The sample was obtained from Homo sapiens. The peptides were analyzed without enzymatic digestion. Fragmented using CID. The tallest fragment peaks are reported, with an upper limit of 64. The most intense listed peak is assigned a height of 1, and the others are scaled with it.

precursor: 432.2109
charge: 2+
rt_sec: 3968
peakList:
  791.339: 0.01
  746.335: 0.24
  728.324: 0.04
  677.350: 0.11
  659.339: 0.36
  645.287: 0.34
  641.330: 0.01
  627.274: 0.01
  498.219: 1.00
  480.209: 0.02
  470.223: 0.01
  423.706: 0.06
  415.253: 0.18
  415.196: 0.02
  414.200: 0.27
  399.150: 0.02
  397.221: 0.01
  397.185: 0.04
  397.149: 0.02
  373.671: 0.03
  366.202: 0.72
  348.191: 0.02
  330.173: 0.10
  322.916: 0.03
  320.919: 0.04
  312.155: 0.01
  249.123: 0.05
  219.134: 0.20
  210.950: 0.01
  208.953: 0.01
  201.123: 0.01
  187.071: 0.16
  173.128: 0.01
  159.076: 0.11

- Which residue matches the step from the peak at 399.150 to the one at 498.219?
  The gap equals 99.069 and corresponds to valine (V), which has a residue mass of 99.068.

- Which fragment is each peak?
  159.076 -> a2, 187.071 -> b2, 201.123 -> y2-H2O, 219.134 -> y2, 249.123 -> FT internal, 312.155 -> PDV internal, 348.191 -> y3-H2O, 366.202 -> y3, 399.150 -> b4, 470.223 -> a5, 480.209 -> b5-H2O, 498.219 -> b5, 627.274 -> b6-H2O, 645.287 -> b6, 659.339 -> y6-H2O, 677.350 -> y6, 728.324 -> b7-H2O, 746.335 -> b7

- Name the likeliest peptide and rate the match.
  DAPDVFTV [0.99]

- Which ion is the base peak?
  The ion b5 accounts for m/z 498.219: the first 5 residues (DAPDV), charge 1+.

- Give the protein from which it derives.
  Protein mono-ADP-ribosyltransferase PARP4 (PARP4, Q9UKK3), residues 709 to 716.

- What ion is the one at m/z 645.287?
  m/z 645.287 is labelled b6, which refers to the first 6 residues (DAPDVF), charge 1+.

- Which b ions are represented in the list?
  b2, b4, b5, b6 and b7.